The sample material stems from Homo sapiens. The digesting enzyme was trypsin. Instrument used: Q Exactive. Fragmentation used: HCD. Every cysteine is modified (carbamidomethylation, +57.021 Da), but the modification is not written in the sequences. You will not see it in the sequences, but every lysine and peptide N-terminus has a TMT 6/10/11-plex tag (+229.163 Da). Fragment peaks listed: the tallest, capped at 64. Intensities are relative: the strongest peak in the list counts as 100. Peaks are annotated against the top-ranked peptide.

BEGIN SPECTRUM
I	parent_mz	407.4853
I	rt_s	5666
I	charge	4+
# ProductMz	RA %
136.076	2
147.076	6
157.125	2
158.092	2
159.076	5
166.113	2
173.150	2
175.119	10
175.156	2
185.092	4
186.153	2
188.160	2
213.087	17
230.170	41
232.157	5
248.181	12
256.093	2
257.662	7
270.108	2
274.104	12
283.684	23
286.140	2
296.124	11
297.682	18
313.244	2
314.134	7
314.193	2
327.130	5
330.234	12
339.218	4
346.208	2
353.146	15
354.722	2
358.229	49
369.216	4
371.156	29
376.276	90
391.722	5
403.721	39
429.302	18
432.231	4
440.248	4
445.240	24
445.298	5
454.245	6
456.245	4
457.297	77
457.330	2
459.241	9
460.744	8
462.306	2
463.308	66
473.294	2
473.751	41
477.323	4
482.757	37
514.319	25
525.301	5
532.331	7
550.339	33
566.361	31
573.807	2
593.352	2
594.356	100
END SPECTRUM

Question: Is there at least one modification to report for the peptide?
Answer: Negative.

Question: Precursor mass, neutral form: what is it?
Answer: The m/z less the proton mass (1.00728), all multiplied by 4, is 1625.912 Da.

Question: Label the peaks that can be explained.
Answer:
159.076: int(TG)
185.092: int(PD-CO)
213.087: int(PD)
230.170: intact tag
232.157: y2++
256.093: int(DTG-H2O)
274.104: int(DTG)
296.124: int(PDT-H2O)
297.682: b3++
314.134: int(PDT)
330.234: a1
346.208: b4++
358.229: b1
371.156: int(PDTG)
376.276: y1
403.721: b5++
429.302: a2
445.240: b6-H2O++
445.298: y2-H2O
454.245: b6++
457.297: b2
463.308: y2
473.751: b7-H2O++
482.757: b7++
532.331: y3-H2O
550.339: y3
566.361: a3
573.807: b9-H2O++
594.356: b3

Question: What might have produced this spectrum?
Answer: QVHPDTGISSK
Match probability: 0.99

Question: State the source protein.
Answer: Histone H2B type 3-B (H2BC26, Q8N257), residues 48 to 58; it is shared, with other genes numbering 14.